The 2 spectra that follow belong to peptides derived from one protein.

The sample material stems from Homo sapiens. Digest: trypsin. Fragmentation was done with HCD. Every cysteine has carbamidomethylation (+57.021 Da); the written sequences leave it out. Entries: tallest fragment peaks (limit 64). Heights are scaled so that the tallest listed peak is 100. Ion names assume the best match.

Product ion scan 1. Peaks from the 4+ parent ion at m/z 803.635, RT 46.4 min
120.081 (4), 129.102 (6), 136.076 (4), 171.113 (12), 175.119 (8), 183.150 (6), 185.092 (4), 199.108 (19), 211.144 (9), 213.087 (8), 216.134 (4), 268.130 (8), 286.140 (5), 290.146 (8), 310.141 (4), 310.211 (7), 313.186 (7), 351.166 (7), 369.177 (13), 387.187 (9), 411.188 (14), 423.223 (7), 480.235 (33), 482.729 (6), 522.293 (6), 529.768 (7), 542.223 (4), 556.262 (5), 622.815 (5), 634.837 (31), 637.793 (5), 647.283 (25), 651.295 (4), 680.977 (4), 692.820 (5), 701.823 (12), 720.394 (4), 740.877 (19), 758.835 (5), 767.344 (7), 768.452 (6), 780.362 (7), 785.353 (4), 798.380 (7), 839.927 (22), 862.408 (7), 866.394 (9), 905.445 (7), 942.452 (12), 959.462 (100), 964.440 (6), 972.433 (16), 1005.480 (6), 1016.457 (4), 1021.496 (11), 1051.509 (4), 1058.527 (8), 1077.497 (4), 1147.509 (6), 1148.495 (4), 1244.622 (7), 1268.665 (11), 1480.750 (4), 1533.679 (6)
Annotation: y1 +R at 175.119, y2 +D at 290.146, y5 +PME at 647.283, y7 +SK at 862.408, y8 +P at 959.462, y8^2 at 480.235, y9 +V at 1058.527, y9^2 at 529.768, y11 +PL at 1268.665, y11^2 at 634.837, y13 +PD at 1480.750, y13^2 at 740.877, y15^2 +PT at 839.927, y16^2 +M at 905.445, y24^3 at 942.452, b2 +TP at 199.108, b3 +S at 286.140, b4 +T at 387.187, b9 at 964.440, b9^2 at 482.729, b10^2 +F at 556.262, b11^2 +Y at 637.793, b12^2 +Q at 701.823, b13 +M at 1533.679, b13^2 at 767.344, b15^2 +PT at 866.394, b17^2 +PD at 972.433, b19^2 +PL at 1077.497, b3-H2O at 268.130, b4-H2O at 369.177, b12-H2O^2 at 692.820, b13-NH3^2 at 758.835, a2 at 171.113, int. PL-CO at 183.150, int. PS at 185.092, int. PL at 211.144, int. PD at 213.087, int. SK at 216.134, int. PDP at 310.141, int. PLV at 310.211, int. PSK at 313.186, int. PTPD at 411.188, int. PDPL at 423.223, int. PDPLV at 522.293, F immonium at 120.081, Y immonium at 136.076
Best candidate: TPSTPQSQHFYQMPTPDPLVPSKPMEDR (98%)

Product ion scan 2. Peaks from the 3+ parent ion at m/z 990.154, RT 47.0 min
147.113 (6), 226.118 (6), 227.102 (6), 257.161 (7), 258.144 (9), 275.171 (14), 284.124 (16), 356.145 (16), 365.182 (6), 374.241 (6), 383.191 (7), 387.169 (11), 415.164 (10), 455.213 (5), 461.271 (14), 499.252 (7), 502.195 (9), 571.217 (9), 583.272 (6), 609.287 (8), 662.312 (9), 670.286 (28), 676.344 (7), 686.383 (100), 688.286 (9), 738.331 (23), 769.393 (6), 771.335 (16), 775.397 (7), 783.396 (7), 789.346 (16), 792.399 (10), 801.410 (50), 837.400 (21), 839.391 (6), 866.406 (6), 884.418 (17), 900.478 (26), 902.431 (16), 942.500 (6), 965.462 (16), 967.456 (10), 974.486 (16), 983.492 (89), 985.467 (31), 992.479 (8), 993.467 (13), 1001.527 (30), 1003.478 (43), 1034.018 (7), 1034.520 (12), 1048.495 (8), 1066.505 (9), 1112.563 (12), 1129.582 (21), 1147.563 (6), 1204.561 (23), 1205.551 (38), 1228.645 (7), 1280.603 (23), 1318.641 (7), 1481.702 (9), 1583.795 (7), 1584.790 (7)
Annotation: y1 +K at 147.113, y2 +Q at 275.171, y3 +V at 374.241, y4 +S at 461.271, y6 +PQ at 686.383, y7 +D at 801.410, y8 +V at 900.478, y9 +T at 1001.527, y10 +Q at 1129.582, y11 +V at 1228.645, y14 +PEE at 1583.795, y14^2 at 792.399, y18^2 at 983.492, y19^2 +T at 1034.018, b3 +DPA at 284.124, b4 +M at 415.164, b5 +S at 502.195, b8 +SVT at 789.346, b9 +L at 902.431, b10 +T at 1003.478, y2-H2O at 257.161, y2-NH3 at 258.144, y7-H2O at 783.396, y10-NH3 at 1112.563, y18-H2O^2 at 974.486, b6-H2O at 571.217, b7-H2O at 670.286, b8-H2O at 771.335, b9-H2O at 884.418, b10-H2O at 985.467, a4 at 387.169, int. PQ at 226.118, int. PE at 227.102, int. PEE at 356.145, int. PPTS at 383.191, int. PEEV at 455.213, int. PEEVQ at 583.272, int. PPTSPE at 609.287, y19^2 13C at 1034.520, y14 13C at 1584.790
Best candidate: DPAMSSVTLTPPTSPEEVQTVDPQSVQK (99%)

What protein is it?
Mediator of RNA polymerase II transcription subunit 13 (MED13, Q9UHV7).